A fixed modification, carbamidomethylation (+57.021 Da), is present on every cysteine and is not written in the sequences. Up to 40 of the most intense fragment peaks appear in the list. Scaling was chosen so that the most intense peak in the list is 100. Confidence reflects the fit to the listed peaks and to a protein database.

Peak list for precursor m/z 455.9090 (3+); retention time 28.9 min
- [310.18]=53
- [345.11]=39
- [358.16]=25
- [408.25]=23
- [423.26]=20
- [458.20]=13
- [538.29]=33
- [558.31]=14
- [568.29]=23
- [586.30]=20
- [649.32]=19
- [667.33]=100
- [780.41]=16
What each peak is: [(310.18, "y2 +YK"), (423.26, "y3 +L"), (538.29, "y4 +D"), (667.33, "y5 +E"), (780.41, "y6 +L"), (586.30, "b5"), (649.32, "y5-H2O"), (568.29, "b5-H2O"), (358.16, "internal LED")]
Peptide matches:
1. KLPCSLEDLYK | 99%
Modifications: only the fixed ones; Molecular formula: C61H100N14O19S; Calculated monoisotopic mass: 1364.7010 Da; Bonds covered: 5 of 10; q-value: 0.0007; Precursor neutral mass: 1364.705 Da

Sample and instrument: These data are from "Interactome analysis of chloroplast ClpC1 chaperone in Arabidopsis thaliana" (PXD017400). The sample is from Arabidopsis thaliana. Sample conditions: material: rosette leaf, StrepTactin affinity eluate. The proteins were cleaved with trypsin. Spectra from Q Exactive.